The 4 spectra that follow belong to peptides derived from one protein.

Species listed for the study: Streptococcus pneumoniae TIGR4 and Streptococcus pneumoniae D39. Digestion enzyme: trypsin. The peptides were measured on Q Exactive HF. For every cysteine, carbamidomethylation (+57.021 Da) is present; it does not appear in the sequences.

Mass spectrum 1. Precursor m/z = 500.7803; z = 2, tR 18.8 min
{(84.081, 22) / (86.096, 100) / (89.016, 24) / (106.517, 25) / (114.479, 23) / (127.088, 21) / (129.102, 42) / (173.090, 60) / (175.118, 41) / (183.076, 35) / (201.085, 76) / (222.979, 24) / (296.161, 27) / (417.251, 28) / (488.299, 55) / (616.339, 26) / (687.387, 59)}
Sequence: EALAQANKR
Conf.: 99%
Fragment matches: 84.08 (K-NH3 immonium); 86.10 (L/I immonium); 173.09 (a2); 175.12 (y1); 183.08 (b2-H2O); 201.09 (b2); 296.16 (b3-H2O); 417.25 (y3); 488.30 (y4); 616.34 (y5); 687.39 (y6)

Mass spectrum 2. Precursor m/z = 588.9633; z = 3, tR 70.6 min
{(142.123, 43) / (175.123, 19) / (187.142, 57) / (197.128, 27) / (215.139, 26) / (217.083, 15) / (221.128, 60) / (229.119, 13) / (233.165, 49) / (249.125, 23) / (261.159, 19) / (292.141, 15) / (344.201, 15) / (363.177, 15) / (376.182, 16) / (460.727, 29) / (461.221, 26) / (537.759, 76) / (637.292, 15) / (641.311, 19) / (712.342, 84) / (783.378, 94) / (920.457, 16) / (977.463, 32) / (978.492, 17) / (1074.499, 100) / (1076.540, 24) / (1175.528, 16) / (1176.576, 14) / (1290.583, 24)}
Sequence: ITFLDTPGHAAFTSMR
Conf.: 99%
Fragment matches: 187.14 (a2); 197.13 (b2-H2O); 215.14 (b2); 217.08 (internal DT); 221.13 (internal TF-CO); 229.12 (internal LD); 233.17 (internal FL-CO); 249.13 (internal TF); 261.16 (internal FL); 292.14 (internal PGH); 344.20 (b3-H2O); 363.18 (internal PGHA); 460.73 (y8++); 537.76 (y10++); 637.29 (y12-NH3++); 641.31 (y5); 712.34 (y6); 783.38 (y7); 920.46 (y8); 977.46 (y9); 1074.50 (y10); 1290.58 (y12)

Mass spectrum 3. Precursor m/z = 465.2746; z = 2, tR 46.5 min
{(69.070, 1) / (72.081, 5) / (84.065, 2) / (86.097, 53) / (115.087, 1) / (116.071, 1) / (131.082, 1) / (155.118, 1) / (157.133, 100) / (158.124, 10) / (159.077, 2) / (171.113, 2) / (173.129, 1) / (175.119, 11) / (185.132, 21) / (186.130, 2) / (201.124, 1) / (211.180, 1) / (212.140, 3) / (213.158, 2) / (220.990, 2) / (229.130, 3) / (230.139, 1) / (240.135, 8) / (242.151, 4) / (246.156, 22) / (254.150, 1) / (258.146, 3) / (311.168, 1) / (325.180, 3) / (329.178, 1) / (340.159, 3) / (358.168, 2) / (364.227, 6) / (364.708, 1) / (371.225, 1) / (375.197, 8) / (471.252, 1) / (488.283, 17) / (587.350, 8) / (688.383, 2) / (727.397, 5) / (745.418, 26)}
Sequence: AIGTVIEAR
Conf.: 99%
Fragment matches: 72.08 (V immonium); 86.10 (L/I immonium); 131.08 (internal GT-CO); 157.13 (a2); 159.08 (internal GT); 171.11 (internal IG); 173.13 (internal TV-CO); 175.12 (y1); 185.13 (b2); 201.12 (internal TV); 213.16 (internal VI); 229.13 (y2-NH3); 240.14 (internal GTV-H2O); 242.15 (b3); 246.16 (y2); 258.15 (internal GTV); 358.17 (y3-NH3); 375.20 (y3); 471.25 (y4-NH3); 488.28 (y4); 587.35 (y5); 745.42 (y7)

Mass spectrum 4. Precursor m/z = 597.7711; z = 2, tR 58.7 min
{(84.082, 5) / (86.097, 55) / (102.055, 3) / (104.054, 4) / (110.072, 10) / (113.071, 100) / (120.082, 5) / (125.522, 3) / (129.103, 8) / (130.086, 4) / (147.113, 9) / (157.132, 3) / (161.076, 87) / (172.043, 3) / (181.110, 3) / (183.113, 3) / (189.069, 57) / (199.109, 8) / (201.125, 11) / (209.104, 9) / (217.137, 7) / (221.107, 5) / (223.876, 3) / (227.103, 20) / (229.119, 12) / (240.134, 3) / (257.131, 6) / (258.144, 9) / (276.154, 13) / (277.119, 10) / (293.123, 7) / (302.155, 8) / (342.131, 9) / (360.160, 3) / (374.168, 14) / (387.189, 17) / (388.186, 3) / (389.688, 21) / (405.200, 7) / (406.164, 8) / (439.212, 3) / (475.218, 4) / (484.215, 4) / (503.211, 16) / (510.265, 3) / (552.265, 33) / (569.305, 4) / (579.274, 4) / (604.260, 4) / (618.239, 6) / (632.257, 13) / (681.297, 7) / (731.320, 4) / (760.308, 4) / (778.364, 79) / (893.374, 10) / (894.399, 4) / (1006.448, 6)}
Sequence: GMLDPEFEEK
Conf.: 99%
Fragment matches: 84.08 (K-NH3 immonium); 86.10 (L/I immonium); 102.06 (E immonium); 104.05 (M immonium); 120.08 (F immonium); 129.10 (y1-H2O); 130.09 (y1-NH3); 147.11 (y1); 161.08 (a2); 189.07 (b2); 199.11 (internal PE-CO); 201.13 (internal LD-CO); 227.10 (internal PE); 229.12 (internal LD); 258.14 (y2-H2O); 276.15 (y2); 277.12 (internal EF); 302.16 (b3); 342.13 (internal DPE); 360.16 (internal MLD); 387.19 (y3-H2O); 389.69 (y6++); 405.20 (y3); 406.16 (internal EFE); 503.21 (internal PEFE); 552.27 (y4); 632.26 (internal PEFEE); 681.30 (y5); 778.36 (y6); 893.37 (y7)

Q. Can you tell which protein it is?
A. Translation initiation factor IF-2 (infB, Q04LW0, Streptococcus pneumoniae).

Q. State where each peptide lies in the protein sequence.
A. EALAQANKR (227-235), ITFLDTPGHAAFTSMR (483-498), AIGTVIEAR (608-616), GMLDPEFEEK (827-836).

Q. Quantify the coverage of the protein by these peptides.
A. The sequence coverage is 44 of 930 residues, equal to 5%.